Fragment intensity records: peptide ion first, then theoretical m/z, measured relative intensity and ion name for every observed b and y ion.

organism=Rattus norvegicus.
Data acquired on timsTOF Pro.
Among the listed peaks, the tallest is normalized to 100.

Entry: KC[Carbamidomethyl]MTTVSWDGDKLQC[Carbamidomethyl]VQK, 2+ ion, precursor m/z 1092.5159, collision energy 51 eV
374.240 68 y3
534.270 76 y4
622.269 100 b5
662.329 46 y5
721.337 61 b6
903.508 55 y7
1075.556 84 y9
1109.475 24 b9
1463.695 36 y12

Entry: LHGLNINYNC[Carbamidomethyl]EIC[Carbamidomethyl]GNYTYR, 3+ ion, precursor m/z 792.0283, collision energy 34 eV
338.182 6 y2
421.256 60 b4
439.230 32 y3
463.248 36 b8^2
467.198 44 y7^2
520.270 53 b9^2
523.740 64 y8^2
535.299 39 b5
588.261 53 y9^2
600.285 64 b10^2
602.293 100 y4
648.383 63 b6
664.806 82 b11^2
668.276 60 y10^2
716.336 46 y5
721.348 57 b12^2
725.298 35 y11^2
762.426 27 b7
773.358 53 y6
801.364 45 b13^2
806.830 28 y12^2
829.874 63 b14^2
886.896 5 b15^2
925.489 37 b8
933.388 77 y7
968.427 25 b16^2
1039.532 20 b9
1046.472 30 y8
1175.515 22 y9
1199.563 5 b10
1328.605 30 b11
1335.546 19 y10
1441.689 44 b12
1449.589 5 y11

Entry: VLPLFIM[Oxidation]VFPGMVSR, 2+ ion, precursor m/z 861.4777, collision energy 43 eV
361.219 44 y3
492.260 65 y4
570.365 19 b5
646.334 71 y6
683.449 50 b6
793.403 100 y7
892.471 90 y8
929.553 41 b8
1039.506 92 y9
1076.621 53 b9
1152.590 61 y10
1299.659 32 y11

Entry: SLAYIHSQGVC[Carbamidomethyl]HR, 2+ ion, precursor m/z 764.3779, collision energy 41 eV
272.160 46 b3
435.224 54 b4
472.209 56 y3
548.308 37 b5
571.277 74 y4
628.298 34 y5
685.367 63 b6
756.357 57 y6
843.389 100 y7
957.479 8 b9
980.448 42 y8
1093.532 47 y9
1216.578 8 b11
1256.595 37 y10

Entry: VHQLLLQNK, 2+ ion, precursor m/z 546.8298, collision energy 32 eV
237.135 55 b2
261.156 77 y2
365.193 49 b3
478.277 95 b4
591.361 81 b5
615.382 73 y5
704.445 48 b6
728.466 100 y6
856.525 23 y7